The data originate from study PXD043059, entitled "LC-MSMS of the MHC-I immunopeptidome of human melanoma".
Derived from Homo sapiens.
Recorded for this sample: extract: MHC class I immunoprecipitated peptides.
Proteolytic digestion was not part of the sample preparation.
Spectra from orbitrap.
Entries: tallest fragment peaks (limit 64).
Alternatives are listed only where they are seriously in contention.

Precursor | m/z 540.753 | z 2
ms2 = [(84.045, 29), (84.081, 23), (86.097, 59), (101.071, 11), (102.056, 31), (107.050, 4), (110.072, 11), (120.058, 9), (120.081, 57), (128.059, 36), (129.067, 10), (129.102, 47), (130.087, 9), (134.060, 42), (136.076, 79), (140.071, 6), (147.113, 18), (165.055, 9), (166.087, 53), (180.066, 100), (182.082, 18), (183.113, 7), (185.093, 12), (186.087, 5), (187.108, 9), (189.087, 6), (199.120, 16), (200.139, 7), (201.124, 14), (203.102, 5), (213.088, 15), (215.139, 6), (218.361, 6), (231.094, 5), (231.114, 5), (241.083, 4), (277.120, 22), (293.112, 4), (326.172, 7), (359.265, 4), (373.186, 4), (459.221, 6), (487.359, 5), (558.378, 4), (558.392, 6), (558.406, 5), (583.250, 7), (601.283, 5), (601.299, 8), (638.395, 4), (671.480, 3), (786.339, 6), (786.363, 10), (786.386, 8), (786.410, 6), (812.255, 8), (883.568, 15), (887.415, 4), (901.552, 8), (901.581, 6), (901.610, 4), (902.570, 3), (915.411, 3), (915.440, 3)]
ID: DTRVEGQEF
Chance of being right: 0.85
Other possibilities: another sequence or form (prob. 0.15)
PTMs: none
Monoisotopic mass: 1079.4884 Da
Cleavages seen: 4 of 8
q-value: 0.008
Protein: Unconventional myosin-X (MYO10, Q9HD67)
Location: 1385-1393
Species: Homo sapiens
Precursor neutral mass: 1079.491 Da
Peak assignments: 84.045 = imm(E-H2O), 101.071 = imm(Q), 102.056 = imm(E), 120.081 = imm(F), 166.087 = y1, 189.087 = a2, 277.120 = y2-H2O, 373.186 = b3, 601.299 = b5, 786.363 = b7, 915.411 = b8